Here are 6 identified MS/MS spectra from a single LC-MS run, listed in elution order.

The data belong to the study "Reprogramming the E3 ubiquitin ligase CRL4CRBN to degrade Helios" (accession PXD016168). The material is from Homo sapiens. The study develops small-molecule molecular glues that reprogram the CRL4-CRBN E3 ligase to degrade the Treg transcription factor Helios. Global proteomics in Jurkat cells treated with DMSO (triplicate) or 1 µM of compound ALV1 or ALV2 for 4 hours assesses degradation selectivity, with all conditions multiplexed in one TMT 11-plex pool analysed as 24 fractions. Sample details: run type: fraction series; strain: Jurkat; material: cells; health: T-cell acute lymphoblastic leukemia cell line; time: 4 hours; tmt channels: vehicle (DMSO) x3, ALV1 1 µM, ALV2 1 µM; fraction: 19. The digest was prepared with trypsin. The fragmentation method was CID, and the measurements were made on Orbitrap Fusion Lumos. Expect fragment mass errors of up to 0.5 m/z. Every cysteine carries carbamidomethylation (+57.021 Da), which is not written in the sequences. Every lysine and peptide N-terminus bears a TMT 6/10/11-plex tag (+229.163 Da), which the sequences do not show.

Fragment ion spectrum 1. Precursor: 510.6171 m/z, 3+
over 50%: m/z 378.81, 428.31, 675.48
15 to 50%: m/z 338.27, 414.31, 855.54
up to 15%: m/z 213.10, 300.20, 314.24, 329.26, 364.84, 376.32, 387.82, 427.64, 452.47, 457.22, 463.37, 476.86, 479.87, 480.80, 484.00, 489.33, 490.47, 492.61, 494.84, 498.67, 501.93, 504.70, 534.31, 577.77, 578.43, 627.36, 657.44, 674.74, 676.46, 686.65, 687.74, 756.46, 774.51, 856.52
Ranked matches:
* YPHEVPDSK [0.99]
Monoisotopic mass: 1528.8291 Da; Measured neutral mass: 1528.829 Da
Peak annotations: 314.24 -> b3^2+, 329.26 -> y4-18^2+, 338.27 -> y4^2+, 376.32 -> y1, 378.81 -> b4^2+, 387.82 -> y5^2+, 428.31 -> b5^2+, 463.37 -> y2, 476.86 -> b6^2+, 504.70 -> precursor-18^3+, 534.31 -> b7^2+, 578.43 -> y3, 627.36 -> b3, 675.48 -> y4, 676.46 -> y4 M+1, 756.46 -> b4, 774.51 -> y5, 855.54 -> b5, 856.52 -> b5 M+1

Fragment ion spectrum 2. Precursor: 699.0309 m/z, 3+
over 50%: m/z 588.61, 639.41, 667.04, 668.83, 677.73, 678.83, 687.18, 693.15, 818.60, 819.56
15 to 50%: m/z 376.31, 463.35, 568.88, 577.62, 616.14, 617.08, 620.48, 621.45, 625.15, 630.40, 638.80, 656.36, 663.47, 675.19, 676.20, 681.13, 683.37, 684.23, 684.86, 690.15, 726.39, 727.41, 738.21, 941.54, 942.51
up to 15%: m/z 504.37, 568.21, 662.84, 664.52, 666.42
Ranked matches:
* YSMDNTPHTPTPFK as its M+1 isotope [0.99]
Monoisotopic mass: 2093.0658 Da; Measured neutral mass: 2094.071 Da (M+1 peak)
Peak annotations: 376.31 -> y1, 577.62 -> y8^2+, 588.61 -> b8^2+, 620.48 -> y3, 638.80 -> b9^2+, 684.86 -> y10^2+, 693.15 -> precursor-18^3+, 726.39 -> b4, 727.41 -> b4 M+1, 738.21 -> b11^2+, 818.60 -> y5, 941.54 -> b6

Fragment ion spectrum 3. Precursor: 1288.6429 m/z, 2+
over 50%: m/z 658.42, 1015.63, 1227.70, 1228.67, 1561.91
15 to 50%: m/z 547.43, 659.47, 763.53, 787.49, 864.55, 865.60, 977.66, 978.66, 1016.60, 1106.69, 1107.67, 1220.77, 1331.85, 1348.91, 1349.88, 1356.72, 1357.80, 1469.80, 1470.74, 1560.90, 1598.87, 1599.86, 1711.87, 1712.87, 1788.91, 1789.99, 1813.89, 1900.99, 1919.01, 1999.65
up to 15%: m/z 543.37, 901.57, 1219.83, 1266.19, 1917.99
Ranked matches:
* AIEDEGGNPDEIEITSEGNK as its M+1 isotope [0.85]
* AIEDEGGN[+0.9840]PDEIEITSEGNK [0.15]
Either deamidation, or the instrument picked a heavier isotope.
Monoisotopic mass: 2574.2703 Da; Measured neutral mass: 2575.271 Da (M+1 peak)
Peak annotations under the best match: 543.37 -> b3, 547.43 -> y3, 658.42 -> b4, 763.53 -> y5, 787.49 -> b5, 864.55 -> y6, 865.60 -> y6 M+1, 901.57 -> b7, 977.66 -> y7, 1015.63 -> b8, 1016.60 -> b8 M+1, 1106.69 -> y8, 1219.83 -> y9, 1227.70 -> b10, 1228.67 -> b10 M+1, 1331.85 -> y10-17, 1348.91 -> y10, 1356.72 -> b11, 1469.80 -> b12, 1560.90 -> y12, 1598.87 -> b13, 1711.87 -> b14, 1788.91 -> y15, 1900.99 -> y16-17, 1917.99 -> y16

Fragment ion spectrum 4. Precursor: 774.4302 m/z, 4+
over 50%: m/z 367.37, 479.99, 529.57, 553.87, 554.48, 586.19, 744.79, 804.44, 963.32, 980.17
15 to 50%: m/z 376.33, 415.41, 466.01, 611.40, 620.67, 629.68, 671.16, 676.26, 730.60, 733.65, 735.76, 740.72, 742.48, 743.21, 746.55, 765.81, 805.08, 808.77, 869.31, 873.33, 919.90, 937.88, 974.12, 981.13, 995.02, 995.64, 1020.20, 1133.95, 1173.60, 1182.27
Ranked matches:
* KLEEVLSTEGAEEN[+0.9840]GNSDKK [0.95]
Monoisotopic mass: 3093.6853 Da; Measured neutral mass: 3093.692 Da
Peak annotations: 367.37 -> y2^2+, 376.33 -> y1, 415.41 -> b3^2+, 479.99 -> b4^2+, 529.57 -> b5^2+, 553.87 -> y6^2+, 586.19 -> b6^2+, 611.40 -> y7^2+, 629.68 -> b7^2+, 733.65 -> y2, 740.72 -> y9^2+, 804.44 -> y11^2+, 808.77 -> b11^2+, 869.31 -> y12^2+, 873.33 -> b12^2+, 919.90 -> y13^2+, 937.88 -> b13^2+, 963.32 -> y14^2+, 995.02 -> b14^2+, 1133.95 -> y17^2+

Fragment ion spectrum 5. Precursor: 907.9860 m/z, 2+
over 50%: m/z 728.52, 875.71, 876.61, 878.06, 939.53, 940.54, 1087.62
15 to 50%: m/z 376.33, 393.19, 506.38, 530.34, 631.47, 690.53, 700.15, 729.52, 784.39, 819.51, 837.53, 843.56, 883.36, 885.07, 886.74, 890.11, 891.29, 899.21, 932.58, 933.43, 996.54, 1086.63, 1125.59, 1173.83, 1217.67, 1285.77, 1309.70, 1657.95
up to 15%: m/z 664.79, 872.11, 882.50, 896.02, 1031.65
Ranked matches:
* YICTGDFPPGTK as its M+1 isotope [0.99]
Monoisotopic mass: 1812.9486 Da; Measured neutral mass: 1813.957 Da (M+1 peak)
Peak annotations: 376.33 -> y1, 393.19 -> b1, 506.38 -> b2, 631.47 -> y4, 728.52 -> y5, 875.71 -> y6, 939.53 -> b6, 1086.63 -> b7, 1309.70 -> a10

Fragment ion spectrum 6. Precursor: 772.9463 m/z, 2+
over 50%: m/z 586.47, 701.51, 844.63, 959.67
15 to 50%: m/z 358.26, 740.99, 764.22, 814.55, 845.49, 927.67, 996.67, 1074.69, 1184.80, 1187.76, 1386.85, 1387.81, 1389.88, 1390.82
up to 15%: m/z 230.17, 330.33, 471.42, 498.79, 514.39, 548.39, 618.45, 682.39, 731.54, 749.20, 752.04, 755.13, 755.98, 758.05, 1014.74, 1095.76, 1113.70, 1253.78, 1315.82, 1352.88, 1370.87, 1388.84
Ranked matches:
* QIDDILSVASVR [0.99]
Monoisotopic mass: 1543.8773 Da; Measured neutral mass: 1543.878 Da
Peak annotations: 330.33 -> a1, 358.26 -> b1, 471.42 -> b2, 514.39 -> y5-17, 586.47 -> b3, 618.45 -> y6, 701.51 -> b4, 731.54 -> y7, 764.22 -> precursor-18^2+, 814.55 -> b5, 844.63 -> y8, 845.49 -> y8 M+1, 927.67 -> b6, 959.67 -> y9, 996.67 -> b7-18, 1014.74 -> b7, 1074.69 -> y10, 1095.76 -> b8-18, 1113.70 -> b8, 1184.80 -> b9, 1187.76 -> y11, 1253.78 -> b10-18, 1352.88 -> b11-18, 1370.87 -> b11